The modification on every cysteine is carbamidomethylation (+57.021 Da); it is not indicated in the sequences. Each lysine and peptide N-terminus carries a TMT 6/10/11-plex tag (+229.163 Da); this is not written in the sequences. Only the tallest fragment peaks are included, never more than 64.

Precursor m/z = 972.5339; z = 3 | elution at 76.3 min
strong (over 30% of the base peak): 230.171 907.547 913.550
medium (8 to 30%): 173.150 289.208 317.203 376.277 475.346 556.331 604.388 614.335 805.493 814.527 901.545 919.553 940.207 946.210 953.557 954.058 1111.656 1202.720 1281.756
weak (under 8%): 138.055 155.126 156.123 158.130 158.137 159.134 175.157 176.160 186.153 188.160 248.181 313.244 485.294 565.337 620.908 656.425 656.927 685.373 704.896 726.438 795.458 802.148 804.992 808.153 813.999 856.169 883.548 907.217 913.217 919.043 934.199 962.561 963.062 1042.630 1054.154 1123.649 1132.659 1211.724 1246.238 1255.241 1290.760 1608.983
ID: SPAEAKS(+79.97)PAEAKS(+79.97)PIEVK (confident)
Mods: phosphorylation on S7 and phosphorylation on S13; Monoisotopic mass: 2914.5629 Da; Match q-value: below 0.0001; Source protein: Neurofilament heavy polypeptide (Nefh, P19246); Observed mass: 2914.580 Da; Residues the ladder does not order: P2-A3, S7-S13, P14-I15
Marked peaks: 230.171 = tag ion | 289.208 = a1 | 317.203 = b1 | 376.277 = y1 | 475.346 = y2 | 485.294 = b3 | 556.331 = b7-H3PO4++ | 604.388 = y3 | 614.335 = b4 | 620.908 = y7-H3PO4++ | 656.425 = y8-H3PO4++ | 656.927 = y8-H3PO4++ 13C | 685.373 = b5 | 704.896 = b10-H3PO4++ | 726.438 = internal-PAEAK | 804.992 = y11-H3PO4++ | 805.493 = y11-H3PO4++ 13C | 814.527 = y5 | 883.548 = y6-H3PO4 | 919.043 = b12-H3PO4++ | 1042.630 = b6 | 1111.656 = b7-H3PO4 | 1608.983 = y11-H3PO4

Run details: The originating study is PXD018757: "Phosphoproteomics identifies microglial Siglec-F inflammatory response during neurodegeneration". Sample: Mus musculus. Conditions of this sample: method: TMT labelled, phosphopeptide enrichment, LC-MS/MS. Proteolysis: trypsin. Fragmented by HCD.